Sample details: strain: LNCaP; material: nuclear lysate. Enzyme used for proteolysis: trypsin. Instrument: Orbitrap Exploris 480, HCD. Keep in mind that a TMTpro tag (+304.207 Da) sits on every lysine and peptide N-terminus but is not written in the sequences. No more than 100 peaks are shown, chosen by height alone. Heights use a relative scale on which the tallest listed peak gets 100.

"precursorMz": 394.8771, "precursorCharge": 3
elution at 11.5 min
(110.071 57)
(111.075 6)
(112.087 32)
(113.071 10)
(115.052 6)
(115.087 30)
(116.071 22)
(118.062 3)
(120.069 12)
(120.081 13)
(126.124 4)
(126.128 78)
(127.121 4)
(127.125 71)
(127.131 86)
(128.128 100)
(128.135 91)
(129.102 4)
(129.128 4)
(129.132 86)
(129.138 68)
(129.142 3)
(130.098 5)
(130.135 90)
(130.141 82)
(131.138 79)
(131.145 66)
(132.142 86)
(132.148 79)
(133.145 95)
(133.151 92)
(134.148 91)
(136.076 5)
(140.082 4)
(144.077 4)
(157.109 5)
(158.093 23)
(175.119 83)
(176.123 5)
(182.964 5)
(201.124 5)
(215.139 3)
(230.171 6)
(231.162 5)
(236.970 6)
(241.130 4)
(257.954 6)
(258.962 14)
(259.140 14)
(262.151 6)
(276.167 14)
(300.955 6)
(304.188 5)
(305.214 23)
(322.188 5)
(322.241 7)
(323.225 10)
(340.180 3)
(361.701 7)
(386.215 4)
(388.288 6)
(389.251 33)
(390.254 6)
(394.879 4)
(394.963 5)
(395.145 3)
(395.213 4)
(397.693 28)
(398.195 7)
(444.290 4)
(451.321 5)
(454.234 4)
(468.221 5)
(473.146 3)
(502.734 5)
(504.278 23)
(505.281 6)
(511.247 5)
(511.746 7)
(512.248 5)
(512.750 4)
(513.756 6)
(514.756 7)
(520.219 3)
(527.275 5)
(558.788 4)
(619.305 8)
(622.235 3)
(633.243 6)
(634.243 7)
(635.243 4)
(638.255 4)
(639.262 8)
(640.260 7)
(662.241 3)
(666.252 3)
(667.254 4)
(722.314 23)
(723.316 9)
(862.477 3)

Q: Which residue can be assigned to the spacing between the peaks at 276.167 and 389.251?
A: The residue mass of leucine or isoleucine (L/I) is 113.084, which matches the gap of 113.084.

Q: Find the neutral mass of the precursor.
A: M = (m/z − 1.00728) × 3 = 1181.609 Da.

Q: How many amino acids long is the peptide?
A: The peptide has 7 residues.

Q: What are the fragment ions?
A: 128.128: reporter ion, 133.145: reporter ion, 133.151: reporter ion, 128.135: reporter ion, 134.148: reporter ion, 130.135: reporter ion, 127.131: reporter ion, 132.142: reporter ion, 129.132: reporter ion, 175.119: y1, 130.141: reporter ion, 131.138: reporter ion, 132.148: reporter ion, 126.128: reporter ion, 127.125: reporter ion, 129.138: reporter ion, 131.145: reporter ion, 389.251: y3, 112.087: Imm-R-NH3, 397.693: b4^2, 158.093: y1-NH3, 722.314: y6, 305.214: intact tag, 504.278: y4, 259.140: y2-NH3, 276.167: y2, 723.316: y6 isotope, 619.305: y5, 398.195: b4^2 isotope, 505.281: y4 isotope, 390.254: y3 isotope, 157.109: y1-H2O, 176.123: y1 isotope, 231.162: b1^2, 394.879: parent^3, 127.121: reporter ion, 129.128: reporter ion, 126.124: reporter ion, 395.213: parent^3 isotope, 454.234: b5^2, 129.142: reporter ion, 340.180: b3^2

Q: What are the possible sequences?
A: RCDDLTR - 99%

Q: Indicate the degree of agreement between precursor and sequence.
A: m/z (calc) = 394.8789; error = -4.5 ppm.

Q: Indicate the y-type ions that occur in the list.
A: y1, y2, y3, y4, y5 and y6.

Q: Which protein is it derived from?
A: Probable ATP-dependent RNA helicase DDX17 (DDX17, Q92841), residues 430 to 436.